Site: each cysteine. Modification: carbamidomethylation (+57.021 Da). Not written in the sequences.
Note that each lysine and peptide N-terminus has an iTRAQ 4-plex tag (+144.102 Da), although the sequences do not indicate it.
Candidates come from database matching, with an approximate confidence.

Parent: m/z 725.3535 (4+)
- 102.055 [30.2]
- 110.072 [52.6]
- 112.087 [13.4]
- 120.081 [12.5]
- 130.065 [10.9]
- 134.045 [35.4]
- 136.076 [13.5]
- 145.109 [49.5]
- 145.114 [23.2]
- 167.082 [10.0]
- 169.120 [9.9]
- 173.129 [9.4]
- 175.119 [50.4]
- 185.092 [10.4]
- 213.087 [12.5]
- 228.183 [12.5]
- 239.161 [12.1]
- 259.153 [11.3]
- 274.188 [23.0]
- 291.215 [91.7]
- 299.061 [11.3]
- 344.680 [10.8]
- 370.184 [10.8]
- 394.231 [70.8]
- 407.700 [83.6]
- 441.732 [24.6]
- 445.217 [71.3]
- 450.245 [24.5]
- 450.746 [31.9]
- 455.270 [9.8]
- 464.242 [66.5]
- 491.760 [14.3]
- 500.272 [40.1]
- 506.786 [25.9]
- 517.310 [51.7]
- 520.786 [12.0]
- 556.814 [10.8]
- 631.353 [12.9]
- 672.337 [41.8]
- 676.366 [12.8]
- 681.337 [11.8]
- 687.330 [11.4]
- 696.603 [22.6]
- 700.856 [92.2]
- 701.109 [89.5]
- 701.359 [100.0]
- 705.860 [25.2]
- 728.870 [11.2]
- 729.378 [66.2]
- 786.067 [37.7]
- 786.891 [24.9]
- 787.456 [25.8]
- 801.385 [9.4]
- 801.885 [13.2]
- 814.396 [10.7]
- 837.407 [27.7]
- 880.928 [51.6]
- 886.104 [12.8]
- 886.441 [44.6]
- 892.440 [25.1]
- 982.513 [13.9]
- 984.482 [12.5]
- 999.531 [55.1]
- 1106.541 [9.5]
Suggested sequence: NADSRGS(ph)LISTDSGNSLPDRNPEK 0.75; or NADS(ph)RGSLISTDSGNSLPDRNPEK 0.25
The fragments leave the site open.
Annotated peaks for the first candidate: immonium E = 102.06, immonium R-NH3 = 112.09, tag ion = 145.11, internal PD-CO = 185.09, internal PD = 213.09, b1 = 259.15, y1-NH3 = 274.19, y1 = 291.22, b5++ = 344.68, y5++ = 394.23, b7-H3PO4++ = 407.70, b3 = 445.22, b8-H3PO4++ = 464.24, y7-NH3++ = 491.76, y7++ = 500.27, y3 = 517.31, b9-H3PO4++ = 520.79, y8++ = 556.81, y4 = 631.35, b12-H3PO4++ = 672.34, precursor-H3PO4++++ = 700.86, precursor-H3PO4++++ isotope = 701.11, precursor-H3PO4++++ 2nd isotope = 701.36, y12++ = 729.38, y13++ = 786.89, y5 = 787.46, b15-H3PO4++ = 801.39, b15-H3PO4++ isotope = 801.89, b7-H3PO4 = 814.40, y14++ = 837.41, y15++ = 880.93, y7-NH3 = 982.51, y7 = 999.53

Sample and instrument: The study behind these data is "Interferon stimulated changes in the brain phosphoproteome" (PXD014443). The sample material stems from Mus musculus. The sample: material: primary astrocytes; extract: singly phosphorylated peptides; fraction: 2. The digest was prepared with trypsin. The data come from Q Exactive.